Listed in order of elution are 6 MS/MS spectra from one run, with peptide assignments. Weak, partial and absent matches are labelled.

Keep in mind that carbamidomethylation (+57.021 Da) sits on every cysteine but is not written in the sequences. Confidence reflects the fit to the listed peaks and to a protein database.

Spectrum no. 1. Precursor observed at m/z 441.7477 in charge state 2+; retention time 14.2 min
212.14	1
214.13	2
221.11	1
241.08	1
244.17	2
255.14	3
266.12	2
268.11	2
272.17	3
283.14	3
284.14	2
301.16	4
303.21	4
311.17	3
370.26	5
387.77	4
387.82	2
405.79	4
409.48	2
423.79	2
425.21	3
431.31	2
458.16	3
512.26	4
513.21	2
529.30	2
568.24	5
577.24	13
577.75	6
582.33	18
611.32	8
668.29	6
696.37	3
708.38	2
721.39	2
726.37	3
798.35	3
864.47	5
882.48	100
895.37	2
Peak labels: y2 +PR 272.17; y5 +PNV 582.33; b3 +GSR 301.16; b5 +PN 512.26; b6 +V 611.32; b7 +P 708.38; y2-NH3 255.14; b3-H2O 283.14; b3-NH3 284.14; p 882.48
Best match: GSRPNVPR
Certainty: fair, 65%

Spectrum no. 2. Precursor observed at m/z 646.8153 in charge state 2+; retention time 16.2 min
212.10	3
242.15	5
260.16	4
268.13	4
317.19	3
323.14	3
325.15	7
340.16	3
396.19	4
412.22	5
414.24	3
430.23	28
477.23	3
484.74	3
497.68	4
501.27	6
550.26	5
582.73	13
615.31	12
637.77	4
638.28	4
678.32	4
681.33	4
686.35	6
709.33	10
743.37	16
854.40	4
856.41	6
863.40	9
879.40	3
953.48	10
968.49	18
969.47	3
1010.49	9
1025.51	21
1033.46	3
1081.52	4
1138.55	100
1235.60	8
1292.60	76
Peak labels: y5 615.31; y6 +A 686.35; y7 +G 743.37; b5 550.26; b7 +GA 678.32
Best match: SKGYNGALPEAW
Certainty: tentative, 55%

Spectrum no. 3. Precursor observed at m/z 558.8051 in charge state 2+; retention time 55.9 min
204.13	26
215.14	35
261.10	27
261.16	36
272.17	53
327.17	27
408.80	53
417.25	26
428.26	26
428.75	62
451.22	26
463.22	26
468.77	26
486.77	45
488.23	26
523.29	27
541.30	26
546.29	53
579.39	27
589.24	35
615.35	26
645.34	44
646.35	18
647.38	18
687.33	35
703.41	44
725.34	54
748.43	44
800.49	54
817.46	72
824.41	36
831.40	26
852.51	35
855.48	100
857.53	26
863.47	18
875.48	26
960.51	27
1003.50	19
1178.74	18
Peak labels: no assignments
Best match: no reliable match

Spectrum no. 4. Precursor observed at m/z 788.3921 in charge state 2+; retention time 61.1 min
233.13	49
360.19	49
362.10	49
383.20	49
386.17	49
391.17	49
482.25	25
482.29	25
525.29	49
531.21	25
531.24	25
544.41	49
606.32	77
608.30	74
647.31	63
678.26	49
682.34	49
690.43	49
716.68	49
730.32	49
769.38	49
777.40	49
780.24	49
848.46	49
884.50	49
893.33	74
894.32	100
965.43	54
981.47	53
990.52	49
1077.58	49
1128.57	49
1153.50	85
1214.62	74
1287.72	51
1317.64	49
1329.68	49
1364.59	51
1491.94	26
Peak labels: no assignments
Best match: not identified

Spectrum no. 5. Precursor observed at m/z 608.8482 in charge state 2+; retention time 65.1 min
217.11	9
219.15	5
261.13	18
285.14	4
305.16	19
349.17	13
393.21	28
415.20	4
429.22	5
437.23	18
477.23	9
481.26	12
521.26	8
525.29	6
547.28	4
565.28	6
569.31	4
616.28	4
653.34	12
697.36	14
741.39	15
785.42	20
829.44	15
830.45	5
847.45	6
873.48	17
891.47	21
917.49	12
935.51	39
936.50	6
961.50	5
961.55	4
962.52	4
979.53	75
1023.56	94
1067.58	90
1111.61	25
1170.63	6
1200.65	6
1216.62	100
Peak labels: no assignments
Best match: not identified

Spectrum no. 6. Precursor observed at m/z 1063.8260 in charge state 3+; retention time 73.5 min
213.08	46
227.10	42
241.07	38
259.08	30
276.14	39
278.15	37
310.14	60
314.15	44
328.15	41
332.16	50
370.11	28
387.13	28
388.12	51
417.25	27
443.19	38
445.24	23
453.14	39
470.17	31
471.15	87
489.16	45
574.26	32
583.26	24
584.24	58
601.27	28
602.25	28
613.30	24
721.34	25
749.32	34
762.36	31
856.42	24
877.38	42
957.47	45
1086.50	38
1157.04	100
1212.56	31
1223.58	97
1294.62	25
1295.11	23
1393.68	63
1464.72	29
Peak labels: no assignments
Best match: no peptide assigned
Some peaks fit a peptide that may have been co-isolated: CPETLFQPSFIGMESAGIHETTYNSIMK [z=3] - y2 278.15; b3 387.13; b5 601.27; y7 856.42; y8 957.47; y10 1223.58; y12 1393.68; y13 1464.72

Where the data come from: Derived from Oncorhynchus mykiss. Cleavage enzyme: trypsin. Data were collected on TripleTOF 5600.